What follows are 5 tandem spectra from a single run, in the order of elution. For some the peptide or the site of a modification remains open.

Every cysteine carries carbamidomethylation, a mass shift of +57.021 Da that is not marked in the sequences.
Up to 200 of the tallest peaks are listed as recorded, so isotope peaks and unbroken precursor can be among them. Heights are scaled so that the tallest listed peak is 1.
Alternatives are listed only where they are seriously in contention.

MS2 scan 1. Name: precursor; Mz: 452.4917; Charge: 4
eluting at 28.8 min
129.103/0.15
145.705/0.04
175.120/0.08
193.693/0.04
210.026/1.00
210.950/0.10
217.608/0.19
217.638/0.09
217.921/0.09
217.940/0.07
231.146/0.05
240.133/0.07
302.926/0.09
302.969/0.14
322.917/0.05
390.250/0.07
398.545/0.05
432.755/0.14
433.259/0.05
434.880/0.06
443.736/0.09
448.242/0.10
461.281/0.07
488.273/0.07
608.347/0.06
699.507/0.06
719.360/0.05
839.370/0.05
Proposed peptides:
1. QKIEDNSQGKAFASKR (confidence 90%)
Peak assignments:
175.120,y1
390.250,y3
461.281,y4
231.146,y4++
608.347,y5
432.755,y8++
398.545,y11+++
719.360,y13++
488.273,y9-NH3++
240.133,b2-NH3
448.242,precursor-NH3++++
433.259,y8++ M+1

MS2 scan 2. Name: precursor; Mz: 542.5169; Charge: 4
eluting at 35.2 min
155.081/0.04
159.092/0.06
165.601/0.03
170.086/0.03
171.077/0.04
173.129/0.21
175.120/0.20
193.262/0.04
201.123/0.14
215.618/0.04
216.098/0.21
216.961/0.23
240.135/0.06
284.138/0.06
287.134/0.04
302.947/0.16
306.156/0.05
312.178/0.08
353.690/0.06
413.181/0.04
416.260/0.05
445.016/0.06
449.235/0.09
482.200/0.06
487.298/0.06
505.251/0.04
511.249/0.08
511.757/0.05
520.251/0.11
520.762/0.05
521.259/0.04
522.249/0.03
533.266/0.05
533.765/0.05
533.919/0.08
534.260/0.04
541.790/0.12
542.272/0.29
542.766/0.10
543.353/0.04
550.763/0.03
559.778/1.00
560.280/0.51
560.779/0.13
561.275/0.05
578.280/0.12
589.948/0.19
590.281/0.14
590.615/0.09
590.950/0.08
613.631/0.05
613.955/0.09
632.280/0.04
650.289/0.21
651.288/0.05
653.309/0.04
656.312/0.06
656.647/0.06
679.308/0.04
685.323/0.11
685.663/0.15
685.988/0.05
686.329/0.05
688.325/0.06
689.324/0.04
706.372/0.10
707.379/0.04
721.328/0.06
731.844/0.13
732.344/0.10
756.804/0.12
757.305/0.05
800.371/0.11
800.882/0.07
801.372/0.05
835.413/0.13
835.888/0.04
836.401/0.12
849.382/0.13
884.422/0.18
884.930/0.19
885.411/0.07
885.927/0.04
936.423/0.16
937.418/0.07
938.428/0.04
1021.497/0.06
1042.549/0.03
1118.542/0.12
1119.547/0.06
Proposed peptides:
1. LSGAAPAHSAADPWEKEHHR (confidence 99%)
Peak assignments:
175.120,y1
312.178,y2
449.235,y3
578.280,y4
706.372,y5
353.690,y5++
835.413,y6
1021.497,y7
511.249,y7++
1118.542,y8
559.778,y8++
688.325,y11++
731.844,y12++
800.371,y13++
533.919,y13+++
835.888,y14++
884.422,y15++
589.948,y15+++
613.631,y16+++
656.312,y18+++
685.323,y19+++
201.123,b2
550.763,y8-H2O++
240.135,b3-H2O
173.129,a2
216.098,int SGA
284.138,int PW
287.134,int SGAA
306.156,int PAH
413.181,int PWE
159.092,imm(W)
560.280,y8++ M+1
560.779,y8++ M+2
590.281,y15+++ M+1
590.615,y15+++ M+2
590.950,y15+++ M+3
656.647,y18+++ M+1
685.663,y19+++ M+1
707.379,y5 M+1
732.344,y12++ M+1
884.930,y15++ M+1
1119.547,y8 M+1

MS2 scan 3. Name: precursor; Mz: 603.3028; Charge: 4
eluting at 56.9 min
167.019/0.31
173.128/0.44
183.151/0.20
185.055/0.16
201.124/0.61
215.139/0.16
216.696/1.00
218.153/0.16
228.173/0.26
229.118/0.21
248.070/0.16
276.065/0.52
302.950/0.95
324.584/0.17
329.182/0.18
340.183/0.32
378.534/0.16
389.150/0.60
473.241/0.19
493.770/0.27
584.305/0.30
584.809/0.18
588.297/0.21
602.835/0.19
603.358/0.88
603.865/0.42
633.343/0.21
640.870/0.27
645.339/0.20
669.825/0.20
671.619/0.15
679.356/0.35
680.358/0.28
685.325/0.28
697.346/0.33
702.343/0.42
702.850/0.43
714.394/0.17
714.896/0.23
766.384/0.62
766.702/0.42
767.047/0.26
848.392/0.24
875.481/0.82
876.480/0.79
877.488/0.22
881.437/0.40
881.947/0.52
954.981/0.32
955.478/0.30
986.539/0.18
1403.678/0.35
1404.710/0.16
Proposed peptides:
1. LCDLFMVKPSKKDYPDYYK (confidence 90%)
Peak assignments:
473.241,y3
685.325,y5
848.392,y6
1403.678,y11
702.343,y11++
766.384,y12++
881.437,y14++
954.981,y15++
389.150,b3
702.850,y11++ M+1
881.947,y14++ M+1
955.478,y15++ M+1

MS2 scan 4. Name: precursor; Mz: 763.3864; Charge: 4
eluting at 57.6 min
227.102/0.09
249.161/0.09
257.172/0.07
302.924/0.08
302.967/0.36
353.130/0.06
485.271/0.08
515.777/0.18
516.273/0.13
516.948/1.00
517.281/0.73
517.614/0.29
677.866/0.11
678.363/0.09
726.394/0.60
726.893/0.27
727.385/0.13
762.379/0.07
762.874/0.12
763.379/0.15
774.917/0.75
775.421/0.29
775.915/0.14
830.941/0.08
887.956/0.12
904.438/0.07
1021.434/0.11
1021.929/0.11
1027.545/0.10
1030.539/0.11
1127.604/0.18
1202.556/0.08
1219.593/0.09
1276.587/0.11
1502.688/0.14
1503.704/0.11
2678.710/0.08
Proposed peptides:
1. MKETIQGTGSWGPEPPGPGIPPAYSSPRR (confidence 60%)
2. other (confidence 40%)
Peak assignments:
1030.539,y9
515.777,y9++
677.866,y13++
726.394,y14++
774.917,y15++
516.948,y15+++
887.956,y17++
1219.593,b11
1276.587,b12
1502.688,b14
830.941,y16-NH3++
1202.556,b11-NH3
763.379,precursor++++
227.102,int PE
516.273,y9++ M+1
517.281,y15+++ M+1
517.614,y15+++ M+2
678.363,y13++ M+1
726.893,y14++ M+1
775.421,y15++ M+1
775.915,y15++ M+2
1503.704,b14 M+1

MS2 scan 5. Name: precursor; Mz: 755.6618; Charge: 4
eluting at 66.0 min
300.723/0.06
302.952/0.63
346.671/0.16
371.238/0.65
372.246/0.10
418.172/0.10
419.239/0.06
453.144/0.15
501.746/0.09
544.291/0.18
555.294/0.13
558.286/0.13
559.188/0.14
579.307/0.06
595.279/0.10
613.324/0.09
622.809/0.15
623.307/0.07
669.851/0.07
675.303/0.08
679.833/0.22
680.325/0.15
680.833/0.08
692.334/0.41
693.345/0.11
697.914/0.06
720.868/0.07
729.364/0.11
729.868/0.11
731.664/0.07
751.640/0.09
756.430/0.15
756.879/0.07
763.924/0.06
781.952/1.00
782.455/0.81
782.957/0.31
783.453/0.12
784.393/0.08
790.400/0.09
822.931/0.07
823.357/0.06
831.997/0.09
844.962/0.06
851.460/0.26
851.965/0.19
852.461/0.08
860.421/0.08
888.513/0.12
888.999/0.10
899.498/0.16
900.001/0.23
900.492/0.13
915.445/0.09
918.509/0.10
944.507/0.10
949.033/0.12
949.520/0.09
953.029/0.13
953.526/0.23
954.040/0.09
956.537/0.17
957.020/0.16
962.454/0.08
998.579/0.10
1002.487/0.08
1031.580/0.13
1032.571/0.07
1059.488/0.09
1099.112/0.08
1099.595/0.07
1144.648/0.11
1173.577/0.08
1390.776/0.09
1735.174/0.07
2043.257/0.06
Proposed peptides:
1. KIREESGDSLENVPALHLLKELNATSR (confidence 90%)
Peak assignments:
790.400,y7
918.509,y8
1031.580,y9
1144.648,y10
697.914,y12++
781.952,y14++
888.513,y16++
953.029,y17++
915.445,b8
1002.487,b9
501.746,b9++
558.286,b10++
622.809,b11++
679.833,b12++
729.364,b13++
944.507,y17-NH3++
419.239,int PALH
623.307,b11++ M+1
729.868,b13++ M+1
782.455,y14++ M+1
782.957,y14++ M+2
783.453,y14++ M+3
953.526,y17++ M+1

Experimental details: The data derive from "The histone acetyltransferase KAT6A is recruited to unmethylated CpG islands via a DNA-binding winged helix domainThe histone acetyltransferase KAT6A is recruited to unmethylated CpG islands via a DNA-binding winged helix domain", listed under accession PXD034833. Derived from Homo sapiens. The sample: strain: HEK293; material: cells; extract: FLAG immunoprecipitation. Protease used: trypsin. The fragmentation method was HCD, and the measurements were made on Q Exactive HF.